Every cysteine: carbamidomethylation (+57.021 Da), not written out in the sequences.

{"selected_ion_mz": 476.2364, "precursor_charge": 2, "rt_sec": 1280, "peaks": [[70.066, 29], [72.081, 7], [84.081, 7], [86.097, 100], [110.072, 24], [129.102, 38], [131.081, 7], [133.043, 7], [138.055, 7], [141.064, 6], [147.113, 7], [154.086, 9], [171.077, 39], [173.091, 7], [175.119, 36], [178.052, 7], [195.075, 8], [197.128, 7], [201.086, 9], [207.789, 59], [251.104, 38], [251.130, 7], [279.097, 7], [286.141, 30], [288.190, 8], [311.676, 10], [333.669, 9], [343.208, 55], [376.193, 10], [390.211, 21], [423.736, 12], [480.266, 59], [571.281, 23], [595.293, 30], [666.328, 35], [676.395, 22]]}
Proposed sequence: GDLADHPAR (prob. 0.99)
PTMs: none
Calculated mass: 950.4570 Da
Mass error: +1.3 ppm
Explained intensity: 54%
Cleavages seen: 6 of 8
Protein match: ATPase (RAM_08705, A0A9R0NTD4)
Residues: 373-381
Taxon: Amycolatopsis mediterranei
Observed mass: 950.458 Da
Annotation: 70.066 imm. P | 86.097 imm. L/I | 110.072 imm. H | 175.119 y(1) | 286.141 b(3) | 333.669 y(6)^2+ | 343.208 y(3) | 390.211 y(7)^2+ | 480.266 y(4) | 595.293 y(5) | 666.328 y(6)

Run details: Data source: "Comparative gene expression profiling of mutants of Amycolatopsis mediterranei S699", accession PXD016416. Organism of origin: Amycolatopsis mediterranei S699. Experimental condition: material: cells. Enzyme: trypsin. MS used: Q Exactive.